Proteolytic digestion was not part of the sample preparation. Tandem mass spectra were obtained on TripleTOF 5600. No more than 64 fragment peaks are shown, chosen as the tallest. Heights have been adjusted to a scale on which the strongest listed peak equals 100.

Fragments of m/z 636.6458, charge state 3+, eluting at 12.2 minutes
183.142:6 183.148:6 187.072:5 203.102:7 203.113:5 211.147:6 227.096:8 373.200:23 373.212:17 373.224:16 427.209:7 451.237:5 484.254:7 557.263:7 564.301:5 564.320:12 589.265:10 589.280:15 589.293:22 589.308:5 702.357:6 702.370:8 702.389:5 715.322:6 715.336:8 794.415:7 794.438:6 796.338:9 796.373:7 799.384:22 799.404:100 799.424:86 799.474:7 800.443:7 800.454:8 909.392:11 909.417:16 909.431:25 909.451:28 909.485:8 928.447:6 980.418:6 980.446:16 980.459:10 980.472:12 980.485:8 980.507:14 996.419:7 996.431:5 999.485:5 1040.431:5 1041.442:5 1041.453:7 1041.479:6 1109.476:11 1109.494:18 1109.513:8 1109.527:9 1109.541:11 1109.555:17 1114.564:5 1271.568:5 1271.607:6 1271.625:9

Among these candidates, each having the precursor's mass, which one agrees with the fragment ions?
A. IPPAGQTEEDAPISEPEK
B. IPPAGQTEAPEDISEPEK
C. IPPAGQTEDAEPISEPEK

C, which is IPPAGQTEDAEPISEPEK.

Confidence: very high
Fragment annotation:
183.148,a2
211.147,b2
373.212,y3
451.237,int(PPAGQ)
484.254,y4-H2O
564.320,b6
589.280,y5
702.370,y6
794.415,b8
799.424,y7
909.431,b9
928.447,y8
980.472,b10
999.485,y9
1109.513,b11
1114.564,y10